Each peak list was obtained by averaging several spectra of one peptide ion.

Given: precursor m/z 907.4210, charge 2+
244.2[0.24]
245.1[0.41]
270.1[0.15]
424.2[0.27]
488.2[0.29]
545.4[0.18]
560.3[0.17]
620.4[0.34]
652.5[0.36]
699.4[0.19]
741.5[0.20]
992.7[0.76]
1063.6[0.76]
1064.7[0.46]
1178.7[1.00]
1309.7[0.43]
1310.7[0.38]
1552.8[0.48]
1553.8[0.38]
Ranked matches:
* NM[+15.9949]ENMDALLDLDYLK	very likely, 90%
Intensity explained: 75%; Bond coverage: 5 of 14
Marked peaks:
244.2[0.24] b2-H2O
245.1[0.41] b2-NH3
270.1[0.15] none
424.2[0.27] none
488.2[0.29] b4-NH3
545.4[0.18] none
560.3[0.17] none
620.4[0.34] none
652.5[0.36] none
699.4[0.19] none
741.5[0.20] none
992.7[0.76] y8
1063.6[0.76] y9
1064.7[0.46] y9 M+1
1178.7[1.00] y10
1309.7[0.43] y11
1310.7[0.38] y11 M+1
1552.8[0.48] y13
1553.8[0.38] y13 M+1

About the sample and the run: The sample material stems from Zea mays. MS/MS fragmentation: HCD. Fragment m/z values are accurate only to about 0.5.